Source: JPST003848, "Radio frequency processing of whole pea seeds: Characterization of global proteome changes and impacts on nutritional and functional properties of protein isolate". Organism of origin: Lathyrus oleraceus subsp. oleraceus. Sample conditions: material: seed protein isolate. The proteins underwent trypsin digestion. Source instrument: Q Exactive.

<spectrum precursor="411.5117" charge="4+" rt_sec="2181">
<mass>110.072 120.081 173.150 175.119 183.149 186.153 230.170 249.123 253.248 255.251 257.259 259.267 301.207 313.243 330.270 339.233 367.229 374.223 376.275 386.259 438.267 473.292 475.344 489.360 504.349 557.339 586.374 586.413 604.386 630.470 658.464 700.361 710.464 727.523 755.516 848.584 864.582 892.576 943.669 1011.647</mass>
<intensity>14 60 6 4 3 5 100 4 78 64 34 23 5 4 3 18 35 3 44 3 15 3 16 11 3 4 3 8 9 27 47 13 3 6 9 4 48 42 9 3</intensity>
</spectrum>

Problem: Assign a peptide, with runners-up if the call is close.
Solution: {"(+229.16)-HAFDK(+229.16)PIK(+229.16)": 0.99}

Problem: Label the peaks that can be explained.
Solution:
| m/z | ion |
|---|---|
| 376.28 | y1 |
| 489.36 | y2 |
| 586.41 | y3 |
| 943.67 | y4 |
| 367.23 | b1 |
| 438.27 | b2 |
| 700.36 | b4 |
| 339.23 | a1 |
| 557.34 | a3 |
| 110.07 | immonium H |
| 120.08 | immonium F |
| 230.17 | tag ion |

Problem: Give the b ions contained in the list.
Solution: b1, b2 and b4.